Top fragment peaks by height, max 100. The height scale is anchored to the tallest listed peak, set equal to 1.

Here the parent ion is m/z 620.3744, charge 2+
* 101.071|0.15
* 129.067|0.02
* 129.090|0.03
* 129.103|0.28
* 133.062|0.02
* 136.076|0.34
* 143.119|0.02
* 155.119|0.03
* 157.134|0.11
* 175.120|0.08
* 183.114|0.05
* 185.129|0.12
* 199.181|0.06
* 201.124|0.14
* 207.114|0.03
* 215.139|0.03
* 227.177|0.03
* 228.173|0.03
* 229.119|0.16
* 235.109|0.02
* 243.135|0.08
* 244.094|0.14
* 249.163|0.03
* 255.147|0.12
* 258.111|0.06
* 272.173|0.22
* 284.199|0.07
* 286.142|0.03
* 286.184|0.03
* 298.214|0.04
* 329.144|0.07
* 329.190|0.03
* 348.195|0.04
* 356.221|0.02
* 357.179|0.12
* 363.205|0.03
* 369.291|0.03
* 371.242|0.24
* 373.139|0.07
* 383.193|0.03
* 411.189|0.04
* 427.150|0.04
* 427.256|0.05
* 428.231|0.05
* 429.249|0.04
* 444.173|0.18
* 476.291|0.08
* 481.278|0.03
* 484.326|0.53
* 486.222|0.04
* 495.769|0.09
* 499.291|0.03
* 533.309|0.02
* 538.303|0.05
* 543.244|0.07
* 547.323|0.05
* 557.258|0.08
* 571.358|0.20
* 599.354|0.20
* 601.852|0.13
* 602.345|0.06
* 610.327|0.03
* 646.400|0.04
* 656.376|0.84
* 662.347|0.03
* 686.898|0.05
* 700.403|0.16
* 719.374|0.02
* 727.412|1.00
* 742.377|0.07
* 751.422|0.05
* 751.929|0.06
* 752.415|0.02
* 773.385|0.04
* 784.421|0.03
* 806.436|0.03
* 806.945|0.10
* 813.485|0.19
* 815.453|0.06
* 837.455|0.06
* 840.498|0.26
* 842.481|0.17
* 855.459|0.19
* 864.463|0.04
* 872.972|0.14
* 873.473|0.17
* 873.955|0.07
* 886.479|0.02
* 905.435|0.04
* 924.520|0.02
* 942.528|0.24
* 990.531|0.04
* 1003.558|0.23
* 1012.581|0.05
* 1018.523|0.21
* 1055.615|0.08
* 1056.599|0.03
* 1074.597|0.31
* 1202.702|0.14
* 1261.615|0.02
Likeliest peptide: ALIEIEPVISR
Certainty: 0.90
Mods: none
Backbone bonds with an ion: 6 of 10
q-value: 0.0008
Residues whose order the peaks leave open: A1-L2, P7-S10
Identified fragments: a2 = 157.13, y1 = 175.12, b2 = 185.13, y5^2+ = 286.18, b3 = 298.21, b4 = 427.26, y5 = 571.36, y6 = 700.40, y7 = 813.49, y8-H2O = 924.52, y8 = 942.53, y9 = 1055.62
Probable second peptide in the scan: IDQEAVKAYIAGDIVPR (3+, m/z 620.01): b2 = 229.12, y2 = 272.17, b3 = 357.18, y3 = 371.24, y4 = 484.33, b4 = 486.22, b5 = 557.26, y5 = 599.35, y6 = 656.38, y7 = 727.41, b7 = 784.42, y8 = 840.50, b8 = 855.46, y9 = 1003.56, b9 = 1018.52, y10 = 1074.60, y11 = 1202.70

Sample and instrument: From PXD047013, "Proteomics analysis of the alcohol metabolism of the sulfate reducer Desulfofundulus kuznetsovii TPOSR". The sample is from Desulfofundulus sp. TPOSR. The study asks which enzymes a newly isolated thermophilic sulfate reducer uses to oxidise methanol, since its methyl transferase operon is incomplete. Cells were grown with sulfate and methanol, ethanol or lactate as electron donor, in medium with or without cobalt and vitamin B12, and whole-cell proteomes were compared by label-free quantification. Sample details: strain: TPOSR (DSM 110707); genome: GCF_011393055.1; material: cells; treatment: lactate (20 mM) as electron donor; time: mid-exponential phase. Proteolysis was carried out with trypsin. Measured on Orbitrap Exploris 480 (HCD).